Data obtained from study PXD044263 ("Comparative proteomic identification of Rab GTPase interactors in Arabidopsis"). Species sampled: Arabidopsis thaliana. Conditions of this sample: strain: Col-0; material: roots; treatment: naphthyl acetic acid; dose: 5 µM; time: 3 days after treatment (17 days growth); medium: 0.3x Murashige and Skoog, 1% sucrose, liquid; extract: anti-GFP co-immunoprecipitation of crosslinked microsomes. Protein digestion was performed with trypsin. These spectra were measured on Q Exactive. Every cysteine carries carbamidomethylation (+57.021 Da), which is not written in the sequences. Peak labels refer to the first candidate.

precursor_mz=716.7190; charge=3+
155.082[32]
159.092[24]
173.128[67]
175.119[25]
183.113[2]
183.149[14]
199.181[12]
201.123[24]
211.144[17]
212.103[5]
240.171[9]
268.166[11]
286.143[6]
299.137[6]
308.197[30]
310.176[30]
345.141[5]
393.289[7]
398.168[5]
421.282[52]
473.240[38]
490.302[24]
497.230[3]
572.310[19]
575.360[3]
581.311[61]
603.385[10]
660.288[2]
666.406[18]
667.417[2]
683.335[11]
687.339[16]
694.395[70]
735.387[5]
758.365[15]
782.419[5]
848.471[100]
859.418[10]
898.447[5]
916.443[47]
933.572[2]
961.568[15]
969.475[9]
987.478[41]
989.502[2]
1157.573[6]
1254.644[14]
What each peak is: 310.176 = y2 +YK; 473.240 = y3 +Y; 572.310 = y4 +V; 687.339 = y5 +D; 758.365 = y6 +A; 859.418 = y7 +T; 916.443 = y8 +G; 987.478 = y9 +A; 1157.573 = y11 +GI; 1254.644 = y12 +P; 201.123 = b2 +TV; 898.447 = y8-H2O; 969.475 = y9-H2O; 183.113 = b2-H2O; 490.302 = b5-H2O; 603.385 = b6-H2O; 173.128 = a2; 155.082 = PG internal; 183.149 = PL-CO internal; 211.144 = PL internal; 268.166 = IPG internal; 286.143 = ADV internal; 308.197 = PPL internal; 345.141 = GTAD internal; 421.282 = PPLI internal; 581.311 = PPLIC internal; 694.395 = PPLICI internal
Peptide: TVPPLICIPGIAGTADVYYK 99%
Modified residues: only the fixed ones | Elemental formula: C100H158N22O28S | Mass error: +0.7 ppm | Bond coverage: 11 of 19 | Measured neutral mass: 2147.135 Da | Order not shown by the fragments: T1-V2, P3-I8, G10-I11, Y19-K20